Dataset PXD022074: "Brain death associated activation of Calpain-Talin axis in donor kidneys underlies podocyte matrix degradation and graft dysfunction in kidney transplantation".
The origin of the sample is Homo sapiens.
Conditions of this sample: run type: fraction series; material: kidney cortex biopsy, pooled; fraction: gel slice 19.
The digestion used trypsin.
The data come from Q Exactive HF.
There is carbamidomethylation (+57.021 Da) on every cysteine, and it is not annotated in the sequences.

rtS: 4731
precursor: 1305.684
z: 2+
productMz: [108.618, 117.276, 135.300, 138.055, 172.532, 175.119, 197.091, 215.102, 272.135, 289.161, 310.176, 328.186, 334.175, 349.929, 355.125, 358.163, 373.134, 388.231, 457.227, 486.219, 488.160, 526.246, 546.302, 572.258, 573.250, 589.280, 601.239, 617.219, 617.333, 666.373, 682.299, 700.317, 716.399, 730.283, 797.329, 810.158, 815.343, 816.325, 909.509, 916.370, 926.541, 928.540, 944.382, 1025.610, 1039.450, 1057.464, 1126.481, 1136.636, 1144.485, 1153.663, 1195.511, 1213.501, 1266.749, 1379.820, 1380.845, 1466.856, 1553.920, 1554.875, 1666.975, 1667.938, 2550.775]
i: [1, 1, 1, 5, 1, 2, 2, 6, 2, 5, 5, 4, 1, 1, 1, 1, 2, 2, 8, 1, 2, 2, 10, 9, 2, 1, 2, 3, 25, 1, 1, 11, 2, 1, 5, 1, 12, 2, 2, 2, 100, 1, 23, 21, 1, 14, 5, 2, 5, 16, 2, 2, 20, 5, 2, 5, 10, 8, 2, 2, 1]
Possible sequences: {"(+26.02)-TSIEDQDELSSLLQVPLVAGTVNR": "90%"}
PTMs: an acetaldehyde adduct on the N-terminus
Calculated monoisotopic mass: 2609.3548 Da
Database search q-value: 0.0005
Taxon: Homo sapiens
Precursor neutral mass: 2609.353 Da
Order taken from the database: T1-S2, P16-L17, G20-T21
What each peak is:
| m/z | ion |
|---|---|
| 175.119 | y1 |
| 289.161 | y2 |
| 388.231 | y3 |
| 546.302 | y5 |
| 617.333 | y6 |
| 716.399 | y7 |
| 926.541 | y9 |
| 1025.610 | y10 |
| 1153.663 | y11 |
| 1266.749 | y12 |
| 1379.820 | y13 |
| 1466.856 | y14 |
| 1553.920 | y15 |
| 1666.975 | y16 |
| 215.102 | b2 |
| 328.186 | b3 |
| 457.227 | b4 |
| 572.258 | b5 |
| 700.317 | b6 |
| 815.343 | b7 |
| 944.382 | b8 |
| 1057.464 | b9 |
| 1144.485 | b10 |
| 272.135 | y2-NH3 |
| 909.509 | y9-NH3 |
| 1136.636 | y11-NH3 |
| 197.091 | b2-H2O |
| 310.176 | b3-H2O |
| 682.299 | b6-H2O |
| 797.329 | b7-H2O |
| 1039.450 | b9-H2O |
| 1126.481 | b10-H2O |
| 1213.501 | b11-H2O |
| 355.125 | internal EDQ-H2O |
| 358.163 | internal IED |
| 373.134 | internal EDQ |
| 486.219 | internal IEDQ |
| 488.160 | internal EDQD |